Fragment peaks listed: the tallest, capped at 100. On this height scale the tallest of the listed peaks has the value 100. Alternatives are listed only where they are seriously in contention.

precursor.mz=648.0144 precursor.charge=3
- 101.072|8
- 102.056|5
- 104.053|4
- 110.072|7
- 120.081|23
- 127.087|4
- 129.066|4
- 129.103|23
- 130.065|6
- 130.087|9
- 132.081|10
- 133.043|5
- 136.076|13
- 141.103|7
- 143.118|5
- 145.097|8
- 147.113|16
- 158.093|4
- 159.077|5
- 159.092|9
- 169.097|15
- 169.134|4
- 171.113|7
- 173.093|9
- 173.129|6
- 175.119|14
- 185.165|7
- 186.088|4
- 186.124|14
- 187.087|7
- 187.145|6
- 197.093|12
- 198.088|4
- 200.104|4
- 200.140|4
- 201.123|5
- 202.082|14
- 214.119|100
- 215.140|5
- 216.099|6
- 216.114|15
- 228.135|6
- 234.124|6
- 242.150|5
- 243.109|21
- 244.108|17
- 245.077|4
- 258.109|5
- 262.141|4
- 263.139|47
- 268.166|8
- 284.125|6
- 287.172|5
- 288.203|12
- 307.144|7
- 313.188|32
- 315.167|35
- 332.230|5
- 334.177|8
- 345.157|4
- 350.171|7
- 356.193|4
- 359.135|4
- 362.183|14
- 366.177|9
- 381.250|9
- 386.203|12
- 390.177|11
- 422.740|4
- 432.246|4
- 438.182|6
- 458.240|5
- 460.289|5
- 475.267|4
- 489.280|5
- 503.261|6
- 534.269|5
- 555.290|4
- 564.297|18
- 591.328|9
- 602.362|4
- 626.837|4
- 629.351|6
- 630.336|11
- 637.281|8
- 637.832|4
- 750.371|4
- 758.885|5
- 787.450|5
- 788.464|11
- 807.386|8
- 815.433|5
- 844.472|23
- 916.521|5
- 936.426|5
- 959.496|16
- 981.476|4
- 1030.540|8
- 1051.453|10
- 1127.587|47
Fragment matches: b2 (214.119), y10 (1127.587), b3 (313.188), Imm-F (120.081), y1-H2O (129.103), internal-GAN (243.109), y10²⁺ (564.297), y8 (959.496), y1 (147.113), a2 (186.124), y6-NH3²⁺ (386.203), b2-NH3 (197.093), internal-GANF (390.177), y1-NH3 (130.087), Imm-Q (101.072), y9 (1030.540), y14²⁺ (758.885), b8 (815.433), internal-IGA (242.150), y11²⁺ (637.832), internal-IGAN (356.193), Imm-M (104.053), y14-NH3²⁺ (750.371)
Rank 1: VNVIGANFPANGPVM[+15.9949]QR[+14.0157]K
Match confidence: 0.35
Measured neutral mass: 1941.021 Da

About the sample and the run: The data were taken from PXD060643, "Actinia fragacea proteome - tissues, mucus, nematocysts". Organism of origin: Actinia fragacea. The protein sample was treated with trypsin for digestion. Instrument: Q Exactive HF (fragmentation by HCD).